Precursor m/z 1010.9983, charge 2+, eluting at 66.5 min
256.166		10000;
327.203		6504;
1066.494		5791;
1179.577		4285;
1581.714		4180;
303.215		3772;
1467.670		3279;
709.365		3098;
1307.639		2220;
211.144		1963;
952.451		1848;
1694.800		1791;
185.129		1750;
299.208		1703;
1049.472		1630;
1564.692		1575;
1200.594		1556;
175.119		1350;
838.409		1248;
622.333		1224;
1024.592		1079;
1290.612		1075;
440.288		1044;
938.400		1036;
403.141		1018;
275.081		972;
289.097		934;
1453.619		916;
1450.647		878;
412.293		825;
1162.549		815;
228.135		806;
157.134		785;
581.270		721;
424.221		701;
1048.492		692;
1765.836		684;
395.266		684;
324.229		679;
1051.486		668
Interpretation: AALALNC[+57.0215]QINNESGFDRK (confident, 99%)
Modifications: carbamidomethylation on C7
Monoisotopic mass: 2019.9796 Da
Share of listed intensity explained: 85%
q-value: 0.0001
Protein's organism: Fusobacterium nucleatum
Observed mass: 2019.982 Da
Order taken from the database: A1-L3, G14-D16, R17-K18
Fragment ions: 303.215: y2, 622.333: y5, 709.365: y6, 838.409: y7, 952.451: y8, 1066.494: y9, 1179.577: y10, 1307.639: y11, 1467.670: y12, 1581.714: y13, 1694.800: y14, 1765.836: y15, 256.166: b3, 327.203: b4, 440.288: b5, 1048.492: y9-18, 1049.472: y9-17, 1162.549: y10-17, 1290.612: y11-17, 1450.647: y12-17, 1564.692: y13-17, 299.208: a4, 412.293: a5, 157.134: internal AL-28, 185.129: internal AL, 228.135: internal LN, 275.081: internal NC[+57.0215], 289.097: internal C[+57.0215]Q, 403.141: internal NC[+57.0215]Q

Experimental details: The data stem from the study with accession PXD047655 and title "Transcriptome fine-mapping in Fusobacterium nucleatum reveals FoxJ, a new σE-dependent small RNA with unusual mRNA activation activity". The sample material stems from Fusobacterium nucleatum subsp. nucleatum ATCC 23726. Recorded for this sample: strain: ATCC 23726; material: cells; genome: NZ_CP028109.1. The protein sample was treated with trypsin for digestion. For these measurements the instrument was Orbitrap Fusion and fragmentation was done by HCD.